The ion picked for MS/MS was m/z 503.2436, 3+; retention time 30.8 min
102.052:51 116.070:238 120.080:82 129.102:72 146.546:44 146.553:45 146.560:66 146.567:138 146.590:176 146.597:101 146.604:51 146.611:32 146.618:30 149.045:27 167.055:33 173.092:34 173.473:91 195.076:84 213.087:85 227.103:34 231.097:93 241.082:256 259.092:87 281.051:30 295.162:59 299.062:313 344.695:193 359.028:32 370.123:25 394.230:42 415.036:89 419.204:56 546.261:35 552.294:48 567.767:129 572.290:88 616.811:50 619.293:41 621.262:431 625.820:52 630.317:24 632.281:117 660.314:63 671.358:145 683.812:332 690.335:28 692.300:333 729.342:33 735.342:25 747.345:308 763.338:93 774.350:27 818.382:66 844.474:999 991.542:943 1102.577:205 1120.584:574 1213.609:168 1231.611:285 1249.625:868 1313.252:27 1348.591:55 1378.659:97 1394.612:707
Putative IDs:
- EEEEFGVVGNRSR (prob. 99%)
PTMs: none
Precursor error: +1.8 ppm
Cleavages seen: 8 of 12
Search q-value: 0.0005
Protein: EF-hand calcium-binding domain-containing protein 14 (EFCAB14, O75071)
Protein positions: 47-59
Order taken from the database: G9-R13
Fragment annotation:
120.080  imm(F)
231.097  a2
241.082  b2-H2O
259.092  b2
295.162  y5^2
344.695  y6^2
370.123  b3-H2O
394.230  y7^2
572.290  y5-NH3
671.358  y6-NH3
844.474  y8
991.542  y9
1102.577  y10-H2O
1120.584  y10
1231.611  y11-H2O
1249.625  y11
1378.659  y12

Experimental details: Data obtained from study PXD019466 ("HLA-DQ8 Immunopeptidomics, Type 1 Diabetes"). In terms of species, the sample is from Homo sapiens. Peptides presented by HLA-DQ8 were immunopurified from one EBV-transformed B lymphoblastoid cell line to identify linear, spliced and modified peptides. The design is a single sample split into HPLC fractions, with no comparison between conditions. Recorded for this sample: material: B lymphoblastoid cells (EBV-transformed), HLA-DQ8 immunopurified peptides; extract: anti-HLA-DQ immunoaffinity, acid elution. The experiment did not involve protease digestion of the sample. The measurements were made on Orbitrap Fusion.